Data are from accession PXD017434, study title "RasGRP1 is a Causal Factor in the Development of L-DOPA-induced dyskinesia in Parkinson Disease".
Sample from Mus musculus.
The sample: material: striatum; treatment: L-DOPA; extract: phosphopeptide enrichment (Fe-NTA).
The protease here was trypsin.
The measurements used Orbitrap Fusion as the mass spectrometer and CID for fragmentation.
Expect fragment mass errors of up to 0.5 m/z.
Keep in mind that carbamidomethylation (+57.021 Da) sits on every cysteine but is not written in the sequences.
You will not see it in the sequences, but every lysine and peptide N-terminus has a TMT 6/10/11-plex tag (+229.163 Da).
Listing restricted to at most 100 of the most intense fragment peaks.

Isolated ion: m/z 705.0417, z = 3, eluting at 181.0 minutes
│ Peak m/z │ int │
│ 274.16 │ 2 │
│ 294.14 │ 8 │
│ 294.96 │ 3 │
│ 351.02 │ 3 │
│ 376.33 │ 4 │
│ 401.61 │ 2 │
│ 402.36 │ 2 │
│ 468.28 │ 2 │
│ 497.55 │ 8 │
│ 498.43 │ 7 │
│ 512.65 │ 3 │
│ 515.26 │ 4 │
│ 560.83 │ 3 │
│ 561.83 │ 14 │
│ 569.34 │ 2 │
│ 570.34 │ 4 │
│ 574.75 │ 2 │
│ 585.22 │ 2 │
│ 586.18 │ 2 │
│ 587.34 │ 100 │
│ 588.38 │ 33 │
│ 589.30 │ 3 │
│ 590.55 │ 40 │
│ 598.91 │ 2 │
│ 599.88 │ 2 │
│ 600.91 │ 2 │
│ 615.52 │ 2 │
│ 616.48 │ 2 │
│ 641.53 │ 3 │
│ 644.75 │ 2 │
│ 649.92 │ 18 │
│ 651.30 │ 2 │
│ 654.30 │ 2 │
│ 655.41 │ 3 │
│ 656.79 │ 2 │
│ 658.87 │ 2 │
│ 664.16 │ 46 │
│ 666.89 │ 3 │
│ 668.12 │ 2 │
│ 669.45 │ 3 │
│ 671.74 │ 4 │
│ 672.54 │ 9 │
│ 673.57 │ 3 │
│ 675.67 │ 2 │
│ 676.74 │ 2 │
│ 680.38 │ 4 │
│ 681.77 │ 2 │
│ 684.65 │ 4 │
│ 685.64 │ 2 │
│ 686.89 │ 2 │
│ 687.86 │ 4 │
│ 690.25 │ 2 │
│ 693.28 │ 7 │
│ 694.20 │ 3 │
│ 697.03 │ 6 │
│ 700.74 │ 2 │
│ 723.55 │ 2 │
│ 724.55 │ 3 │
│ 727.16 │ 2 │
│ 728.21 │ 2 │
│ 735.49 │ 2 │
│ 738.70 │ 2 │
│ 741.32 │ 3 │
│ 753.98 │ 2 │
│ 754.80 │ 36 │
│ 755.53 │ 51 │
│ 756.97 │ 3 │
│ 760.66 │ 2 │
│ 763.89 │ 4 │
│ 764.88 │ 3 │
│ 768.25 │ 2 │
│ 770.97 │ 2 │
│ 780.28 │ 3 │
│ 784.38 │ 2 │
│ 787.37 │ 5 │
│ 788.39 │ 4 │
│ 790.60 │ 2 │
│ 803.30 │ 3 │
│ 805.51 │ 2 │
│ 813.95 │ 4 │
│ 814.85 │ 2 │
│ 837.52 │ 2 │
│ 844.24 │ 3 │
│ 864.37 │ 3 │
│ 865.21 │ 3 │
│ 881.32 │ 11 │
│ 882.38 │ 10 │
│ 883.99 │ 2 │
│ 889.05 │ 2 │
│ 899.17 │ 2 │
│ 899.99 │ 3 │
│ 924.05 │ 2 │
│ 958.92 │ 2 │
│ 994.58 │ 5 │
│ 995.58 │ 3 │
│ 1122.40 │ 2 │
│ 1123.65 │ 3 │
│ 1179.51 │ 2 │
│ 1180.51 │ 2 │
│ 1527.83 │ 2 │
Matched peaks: 376.33 [y1]; 587.34 [y3]; 294.14 [y3++]; 787.37 [y5]; 768.25 [b4]; 881.32 [b5]; 994.58 [b6]; 1122.40 [b7]; 561.83 [b7++]; 1179.51 [b8]; 590.55 [b8++]; 664.16 [b9++]; 570.34 [y3-NH3]; 864.37 [b5-NH3]; 754.80 [b11-H2O++]; 672.54 [p-H3PO4+++]; 588.38 [y3 iso1]; 995.58 [b6 iso1]
Possible sequences: {"S[+79.9663]QENILQGFSLPNK": "99%"}
Modifications: phosphorylation on S1 | Theoretical neutral mass: 2112.1022 Da | Matched intensity: 53% | Cleavages seen: 8 of 13